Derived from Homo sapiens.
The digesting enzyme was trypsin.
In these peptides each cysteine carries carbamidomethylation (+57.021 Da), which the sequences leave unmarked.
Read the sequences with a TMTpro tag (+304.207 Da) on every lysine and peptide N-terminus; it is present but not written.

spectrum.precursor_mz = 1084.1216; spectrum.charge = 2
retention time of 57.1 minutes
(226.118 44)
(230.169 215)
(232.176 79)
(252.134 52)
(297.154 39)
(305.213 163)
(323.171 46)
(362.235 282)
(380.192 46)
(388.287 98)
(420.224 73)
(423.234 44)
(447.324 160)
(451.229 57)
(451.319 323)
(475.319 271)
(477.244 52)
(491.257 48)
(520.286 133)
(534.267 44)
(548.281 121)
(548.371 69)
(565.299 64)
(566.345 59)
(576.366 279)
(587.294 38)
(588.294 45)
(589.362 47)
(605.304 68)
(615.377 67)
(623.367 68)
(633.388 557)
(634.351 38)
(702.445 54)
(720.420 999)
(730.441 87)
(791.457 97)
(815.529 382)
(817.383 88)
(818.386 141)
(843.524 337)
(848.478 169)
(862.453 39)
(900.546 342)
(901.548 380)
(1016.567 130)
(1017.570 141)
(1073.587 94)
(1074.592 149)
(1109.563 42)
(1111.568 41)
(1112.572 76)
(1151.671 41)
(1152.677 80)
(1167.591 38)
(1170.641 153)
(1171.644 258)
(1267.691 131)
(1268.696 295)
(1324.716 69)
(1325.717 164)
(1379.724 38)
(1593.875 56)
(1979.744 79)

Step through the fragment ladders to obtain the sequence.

Converting the precursor at m/z 1084.1216 (2+) to neutral mass gives 2166.229 Da.

The y ions, taken from the C-terminus, build up from water plus a proton (19.018):
y1 451.319: +432.301 = K(+304.21)
y2 566.345: +115.026 = D
y3 623.367: +57.022 = G
y4 720.420: +97.053 = P
y5 791.457: +71.037 = A
y6 848.478: +57.021 = G
y8 1016.567: +168.089 = a gap consistent with A + P
y9 1073.587: +57.020 = G
y10 1170.641: +97.054 = P
y11 1267.691: +97.050 = P
y12 1324.716: +57.025 = G
Last y -> MH+ (whole peptide): 842.52 = an unresolved gap

b ladder as read from the N-terminus, with a proton (1.007) as the base:
b1 362.235: +361.228 = G with the terminal +304.21
b2 475.319: +113.084 = L/I
b3 576.366: +101.047 = T
b4 633.388: +57.022 = G
b5 730.441: +97.053 = P
b6 843.524: +113.083 = L/I
b7 900.546: +57.022 = G
b 1151.671: +251.125 = an unresolved gap

That gives GLTGPLGPPG[168.089 Da]GAPGDK; these steps do not settle the rest. L is written for L/I.

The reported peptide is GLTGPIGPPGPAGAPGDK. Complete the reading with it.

PA accounts for the 168.089 gap (calc. 168.090).
The peptide's calculated mass is 2166.229 Da.

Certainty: 99%
Fragment annotation: 226.118 (internal-GPA); 252.134 (internal-GPP); 297.154 (internal-PAGA); 305.213 (intact tag); 323.171 (internal-PGPA); 362.235 (b_1); 380.192 (internal-PGPAG); 420.224 (internal-PPGPA); 447.324 (a_2); 451.229 (internal-PGPAGA); 451.319 (y_1); 475.319 (b_2); 477.244 (internal-PPGPAG); 548.371 (a_3); 566.345 (y_2); 576.366 (b_3); 615.377 (b_4-H2O); 623.367 (y_3); 633.388 (b_4); 634.351 (y_11²⁺); 702.445 (a_5); 720.420 (y_4); 730.441 (b_5); 791.457 (y_5); 815.529 (a_6); 843.524 (b_6); 848.478 (y_6); 900.546 (b_7); 901.548 (b_7 M+1); 1016.567 (y_8); 1017.570 (y_8 M+1); 1073.587 (y_9); 1151.671 (b_10); 1170.641 (y_10); 1267.691 (y_11); 1324.716 (y_12)